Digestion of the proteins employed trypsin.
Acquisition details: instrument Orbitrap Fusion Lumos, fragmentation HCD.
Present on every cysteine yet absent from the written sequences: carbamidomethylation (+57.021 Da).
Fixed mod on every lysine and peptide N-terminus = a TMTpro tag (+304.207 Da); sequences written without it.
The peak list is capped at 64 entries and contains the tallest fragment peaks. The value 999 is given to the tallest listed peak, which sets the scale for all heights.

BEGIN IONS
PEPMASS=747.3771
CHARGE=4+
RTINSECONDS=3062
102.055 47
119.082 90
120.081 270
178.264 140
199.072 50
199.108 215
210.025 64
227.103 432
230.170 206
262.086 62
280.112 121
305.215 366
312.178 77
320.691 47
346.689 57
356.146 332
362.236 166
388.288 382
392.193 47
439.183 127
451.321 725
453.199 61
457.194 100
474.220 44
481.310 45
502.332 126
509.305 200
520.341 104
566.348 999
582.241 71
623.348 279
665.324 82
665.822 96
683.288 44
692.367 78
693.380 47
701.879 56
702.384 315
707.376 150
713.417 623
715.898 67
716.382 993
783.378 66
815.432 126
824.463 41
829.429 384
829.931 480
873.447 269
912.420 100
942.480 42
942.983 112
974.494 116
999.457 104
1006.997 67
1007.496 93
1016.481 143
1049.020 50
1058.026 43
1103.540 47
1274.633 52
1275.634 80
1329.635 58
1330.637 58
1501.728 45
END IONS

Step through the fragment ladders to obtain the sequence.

The 4+ precursor at m/z 747.3771 corresponds to a neutral mass of 2985.479 Da.

y series, reading in from the C-terminus, initial value water plus a proton (19.018):
y1 451.321: +432.303 = K(+304.21)
y2 566.348: +115.027 = D
y3 713.417: +147.069 = F
y4 873.447: +160.030 = C(+57.02)
y5 974.494: +101.047 = T
y6 1103.540: +129.046 = E
y8 1329.635: +226.095 = a mass that would fit E + P
End of the y ladder to MH+: 1656.85 = a stretch that the mass alone does not identify

Reading the b ions from the N-terminus, with a proton (1.007) as the start:
b1 362.236: +361.229 = G with the terminal +304.21
b2 509.305: +147.069 = F
b3 623.348: +114.043 = N
b4 783.378: +160.030 = C(+57.02)
b5 912.420: +129.042 = E
b6 999.457: +87.037 = S

Across the two ladders, b 999.457 to the complement of y 1329.635: 658.40 = a stretch that the mass alone does not identify

Sequence with mass gaps: GFNCES[gap 658.40][gap 226.095]ETCFDK.

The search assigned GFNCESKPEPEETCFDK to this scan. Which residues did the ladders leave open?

658.40 = K[TMTpro]PE (calculated 658.397)
226.095 = PE (calculated 226.095)
Total: 2985.467 Da calculated, 2985.479 Da from the precursor.

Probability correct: 99%
Assignments:
102.055 E immonium
120.081 F immonium
199.108 internal PE-CO
227.103 internal PE
262.086 internal TC
305.215 cleaved tag
356.146 internal EPE
362.236 b1
451.321 y1
453.199 internal PEPE
457.194 internal PEET
481.310 a2
502.332 internal SK-H2O
509.305 b2
520.341 internal SK
566.348 y2
582.241 internal PEPEE
623.348 b3
665.324 y8^2
665.822 y8^2 13C
683.288 internal PEPEET
707.376 b7-H2O^2
713.417 y3
716.382 b7^2
783.378 b4
829.429 b9^2
829.931 b9^2 13C
873.447 y4
912.420 b5
942.480 b11^2
974.494 y5
999.457 b6
1006.997 b12^2
1007.496 b12^2 13C
1103.540 y6
1329.635 y8
1330.637 y8 13C